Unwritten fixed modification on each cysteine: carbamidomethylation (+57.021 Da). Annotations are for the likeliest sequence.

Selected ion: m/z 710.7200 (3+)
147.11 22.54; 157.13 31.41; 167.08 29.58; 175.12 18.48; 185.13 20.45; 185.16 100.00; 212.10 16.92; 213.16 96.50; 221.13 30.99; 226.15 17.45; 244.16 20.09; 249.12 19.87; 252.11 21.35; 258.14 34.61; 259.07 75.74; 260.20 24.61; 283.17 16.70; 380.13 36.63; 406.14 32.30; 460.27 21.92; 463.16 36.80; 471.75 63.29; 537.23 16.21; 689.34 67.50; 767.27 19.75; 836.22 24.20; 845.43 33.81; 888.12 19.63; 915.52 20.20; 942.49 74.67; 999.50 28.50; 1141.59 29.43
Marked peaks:
y1	147.11
y2	260.20
y4	460.27
y11	1141.59
b2	213.16
a2	185.16
Leading candidate: LVLAGGGVAHNPEGEAVVAEIK
Reliability: high, 90%
Modifications: none
Formula: C94H156N26O30
Calculated mass: 2129.1481 Da
Bond coverage: 5 of 21
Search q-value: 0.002
Protein match: Trehalose synthase (treT, A0A0K2GH21)
Residues: 248-269
Species: Nitrospira moscoviensis
Precursor neutral mass: 2129.138 Da
Residues the ladder does not order: L1-V2, L3-N11, P12-V18, A19-E20
Probably co-isolated: QM[Oxidation]FGPGVDNAIEK (2+, m/z 711.34): y6 689.34, y8 845.43, y9 942.49, y10 999.50

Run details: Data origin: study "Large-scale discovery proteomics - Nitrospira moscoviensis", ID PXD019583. The sample was prepared from Nitrospira moscoviensis. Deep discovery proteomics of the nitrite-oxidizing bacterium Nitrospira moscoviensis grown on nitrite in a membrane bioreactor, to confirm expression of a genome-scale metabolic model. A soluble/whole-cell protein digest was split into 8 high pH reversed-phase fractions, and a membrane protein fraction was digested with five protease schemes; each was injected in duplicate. Recorded for this sample: run type: fraction series; strain: M-1; genome: NZ_CP011801.1; material: cells; medium: NOB mineral salts medium with nitrite; setting: membrane bioreactor, steady state; extract: soluble protein fraction, high pH reversed-phase fractionated; fraction: high pH fraction 8. Peptides were produced with trypsin as the protease. Analysis was carried out on Q Exactive.